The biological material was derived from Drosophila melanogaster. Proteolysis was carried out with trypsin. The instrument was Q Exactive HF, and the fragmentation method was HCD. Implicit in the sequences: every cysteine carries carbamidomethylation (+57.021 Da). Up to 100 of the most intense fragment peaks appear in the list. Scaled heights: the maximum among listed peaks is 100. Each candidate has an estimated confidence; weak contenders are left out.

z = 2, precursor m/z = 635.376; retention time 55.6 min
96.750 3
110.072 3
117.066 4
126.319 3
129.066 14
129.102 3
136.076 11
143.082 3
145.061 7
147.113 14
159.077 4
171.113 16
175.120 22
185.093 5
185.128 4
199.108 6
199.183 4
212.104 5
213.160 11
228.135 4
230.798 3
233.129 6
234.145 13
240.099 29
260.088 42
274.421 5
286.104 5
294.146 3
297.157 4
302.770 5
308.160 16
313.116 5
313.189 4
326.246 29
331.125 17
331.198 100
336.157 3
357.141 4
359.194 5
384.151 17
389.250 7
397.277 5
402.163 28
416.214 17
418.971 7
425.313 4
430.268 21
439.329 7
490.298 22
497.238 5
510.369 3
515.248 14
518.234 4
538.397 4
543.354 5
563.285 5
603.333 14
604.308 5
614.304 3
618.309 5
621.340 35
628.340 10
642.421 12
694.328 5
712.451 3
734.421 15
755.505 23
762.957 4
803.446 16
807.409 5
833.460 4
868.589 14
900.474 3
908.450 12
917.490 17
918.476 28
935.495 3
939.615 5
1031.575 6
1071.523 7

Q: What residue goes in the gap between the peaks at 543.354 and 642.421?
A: Observed 99.067, residue mass 99.068, matched to valine (V).

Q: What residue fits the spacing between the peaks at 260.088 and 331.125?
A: gap=71.037; residue=alanine (A); residue mass=71.037

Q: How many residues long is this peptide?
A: Residue count: 13.

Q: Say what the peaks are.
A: 331.198 y3 | 260.088 b3 | 326.246 int. IIV | 402.163 b5 | 755.505 y7 | 430.268 y4 | 384.151 b5-H2O | 331.125 b4 | 147.113 y1 | 515.248 b6 | 868.589 y8 | 234.145 y2 | 642.421 y6 | 213.160 int. IV | 145.061 b2 | 439.329 int. IIVL | 313.116 b4-H2O | 543.354 y5 | 185.093 int. PS | 497.238 b6-H2O | 939.615 y9 | 117.066 a2 | 313.189 y3-H2O | 425.313 int. IVLV | 185.128 int. AI | 129.102 y1-H2O | 143.082 int. AA

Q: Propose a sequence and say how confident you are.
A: SGDAAIIVLVPSK (99%)

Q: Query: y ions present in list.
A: y1, y2, y3, y4, y5, y6, y7, y8 and y9.

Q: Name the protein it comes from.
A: Elongation factor 1-alpha 2 (eEF1alpha2, P05303), residues 396 to 408.

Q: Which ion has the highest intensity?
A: For m/z 331.198, the assignment is y3: the last 3 residues (PSK), charge 1+.